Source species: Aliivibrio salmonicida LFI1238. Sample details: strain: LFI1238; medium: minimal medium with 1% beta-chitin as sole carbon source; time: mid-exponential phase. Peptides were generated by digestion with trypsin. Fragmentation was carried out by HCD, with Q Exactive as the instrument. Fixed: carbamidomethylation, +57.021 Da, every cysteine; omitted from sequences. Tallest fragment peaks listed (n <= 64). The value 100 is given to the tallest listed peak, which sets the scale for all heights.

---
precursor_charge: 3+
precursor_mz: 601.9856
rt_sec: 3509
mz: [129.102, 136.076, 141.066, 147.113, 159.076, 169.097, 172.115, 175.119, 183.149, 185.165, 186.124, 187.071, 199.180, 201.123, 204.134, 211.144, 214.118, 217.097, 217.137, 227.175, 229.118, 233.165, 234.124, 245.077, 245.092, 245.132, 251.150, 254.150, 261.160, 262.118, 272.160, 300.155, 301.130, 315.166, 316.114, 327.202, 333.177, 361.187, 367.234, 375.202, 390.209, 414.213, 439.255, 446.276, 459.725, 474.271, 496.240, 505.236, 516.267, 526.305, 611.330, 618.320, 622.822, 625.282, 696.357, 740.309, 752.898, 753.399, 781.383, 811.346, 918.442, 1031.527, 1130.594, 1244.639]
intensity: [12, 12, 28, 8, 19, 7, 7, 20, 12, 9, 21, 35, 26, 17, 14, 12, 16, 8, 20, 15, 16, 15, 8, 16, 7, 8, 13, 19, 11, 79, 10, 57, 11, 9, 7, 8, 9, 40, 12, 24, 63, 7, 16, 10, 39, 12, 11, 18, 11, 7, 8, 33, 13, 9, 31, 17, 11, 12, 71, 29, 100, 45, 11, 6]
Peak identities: 136.076 imm Y, 159.076 a2, 175.119 y1, 186.124 internal NV-CO, 187.071 b2, 199.180 internal LL-CO, 201.123 internal DL-CO, 214.118 internal NV, 227.175 internal LL, 229.118 internal DL, 233.165 internal LF-CO, 234.124 internal FN-CO, 251.150 internal IH, 261.160 internal LF, 262.118 internal FN, 272.160 a3, 300.155 b3, 301.130 internal HY, 327.202 internal NVI, 361.187 internal FNV, 375.202 internal LFN, 390.209 y3, 414.213 internal IHY, 459.725 y7^2, 474.271 internal LFNV, 505.236 y4, 516.267 y8^2, 618.320 y5, 622.822 y10^2, 696.357 y11^2, 752.898 y12^2, 753.399 y12^2 M+1, 781.383 y6, 918.442 y7, 1031.527 y8, 1130.594 y9, 1244.639 y10
Peptide call: ADLLFNVIHYLDSQR
Estimated confidence: 99%
Could also be: none close
PTMs: none
Calculated monoisotopic mass: 1802.9315 Da
Matched intensity: 74%
Backbone bonds with an ion: 12 of 14
Observed mass: 1802.935 Da
Order taken from the database: A1-D2, S13-Q14
Likely interfering peptide: MIAPILDEIADEYEGK (3+), giving 147.113 y1, 204.134 y2, 245.132 b2, 333.177 y3, 496.240 y4, 526.305 b5, 625.282 y5, 740.309 y6, 811.346 y7